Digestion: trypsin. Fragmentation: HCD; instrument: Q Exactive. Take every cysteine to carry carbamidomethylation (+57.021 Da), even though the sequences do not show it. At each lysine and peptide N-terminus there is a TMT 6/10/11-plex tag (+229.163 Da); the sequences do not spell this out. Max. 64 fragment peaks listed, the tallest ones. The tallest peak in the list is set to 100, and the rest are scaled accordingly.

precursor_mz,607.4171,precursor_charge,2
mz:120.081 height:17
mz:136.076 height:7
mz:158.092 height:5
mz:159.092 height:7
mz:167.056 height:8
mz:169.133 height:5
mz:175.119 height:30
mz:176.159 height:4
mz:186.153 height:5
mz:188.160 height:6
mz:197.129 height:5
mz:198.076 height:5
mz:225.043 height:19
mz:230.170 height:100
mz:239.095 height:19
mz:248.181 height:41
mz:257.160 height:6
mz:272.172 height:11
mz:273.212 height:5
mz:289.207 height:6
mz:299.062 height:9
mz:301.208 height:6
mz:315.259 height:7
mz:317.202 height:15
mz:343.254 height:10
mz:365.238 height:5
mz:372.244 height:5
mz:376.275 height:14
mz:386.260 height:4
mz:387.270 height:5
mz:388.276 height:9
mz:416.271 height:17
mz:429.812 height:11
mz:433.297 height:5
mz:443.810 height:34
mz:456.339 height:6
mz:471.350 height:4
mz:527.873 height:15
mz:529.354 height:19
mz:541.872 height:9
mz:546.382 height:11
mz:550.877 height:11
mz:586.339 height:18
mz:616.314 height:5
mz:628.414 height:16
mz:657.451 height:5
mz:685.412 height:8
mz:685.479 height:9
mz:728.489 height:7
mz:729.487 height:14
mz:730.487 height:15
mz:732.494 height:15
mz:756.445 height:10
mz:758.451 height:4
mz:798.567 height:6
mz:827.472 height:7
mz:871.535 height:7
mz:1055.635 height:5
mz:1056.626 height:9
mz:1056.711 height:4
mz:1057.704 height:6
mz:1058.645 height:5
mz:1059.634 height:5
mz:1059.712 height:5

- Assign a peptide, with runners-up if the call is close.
  SVLKPVL (fairly confident)

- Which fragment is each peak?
  685.479 -> y4; 798.567 -> y5; 317.202 -> b1; 416.271 -> b2; 529.354 -> b3; 443.810 -> b4^2; 541.872 -> b6^2; 289.207 -> a1; 388.276 -> a2; 230.170 -> whole tag
Another precursor seems to contribute: AAVDVAALVR, charge 2, m/z 607.38; its peaks: 175.119 -> y1; 372.244 -> b2; 387.270 -> y3; 586.339 -> b4; 628.414 -> y6; 685.412 -> b5; 756.445 -> b6